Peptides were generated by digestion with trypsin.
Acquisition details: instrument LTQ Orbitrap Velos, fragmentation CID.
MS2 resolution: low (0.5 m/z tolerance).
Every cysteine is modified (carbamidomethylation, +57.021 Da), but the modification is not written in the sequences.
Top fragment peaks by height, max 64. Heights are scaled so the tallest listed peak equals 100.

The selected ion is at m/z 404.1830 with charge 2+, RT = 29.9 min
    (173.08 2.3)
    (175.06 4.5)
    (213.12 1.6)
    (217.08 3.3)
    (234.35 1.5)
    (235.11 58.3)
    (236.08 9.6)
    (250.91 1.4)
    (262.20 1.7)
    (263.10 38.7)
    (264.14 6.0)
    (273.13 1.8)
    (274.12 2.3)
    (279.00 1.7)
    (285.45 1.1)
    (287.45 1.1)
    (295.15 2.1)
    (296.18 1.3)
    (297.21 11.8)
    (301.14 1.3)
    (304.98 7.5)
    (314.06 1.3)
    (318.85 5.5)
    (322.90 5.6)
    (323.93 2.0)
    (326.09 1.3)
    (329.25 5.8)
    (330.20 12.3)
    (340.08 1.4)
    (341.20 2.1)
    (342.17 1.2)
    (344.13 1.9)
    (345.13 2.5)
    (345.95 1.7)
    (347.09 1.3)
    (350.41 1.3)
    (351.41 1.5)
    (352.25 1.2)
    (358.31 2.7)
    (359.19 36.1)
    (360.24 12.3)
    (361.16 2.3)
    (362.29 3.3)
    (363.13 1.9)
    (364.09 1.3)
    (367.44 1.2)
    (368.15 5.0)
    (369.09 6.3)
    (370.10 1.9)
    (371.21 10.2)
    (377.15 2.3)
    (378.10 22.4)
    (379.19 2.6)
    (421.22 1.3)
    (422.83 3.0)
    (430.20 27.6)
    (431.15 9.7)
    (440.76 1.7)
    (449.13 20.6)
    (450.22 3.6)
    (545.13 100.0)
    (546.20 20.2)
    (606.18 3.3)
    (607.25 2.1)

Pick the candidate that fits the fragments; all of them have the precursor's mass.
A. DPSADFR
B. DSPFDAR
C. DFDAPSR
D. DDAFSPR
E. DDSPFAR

Choice C, DFDAPSR. The b and y ion matches total 4 for A, 3 for B, 10 for C, 4 for D and 2 for E.

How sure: 99%
Peak labels: y1 175.06, y3 359.19, y4 430.20, y5 545.13, b2 263.10, b3 378.10, b4 449.13, b5 546.20, y3-18 341.20, a2 235.11, y3+i 360.24, b3+i 379.19, b4+i 450.22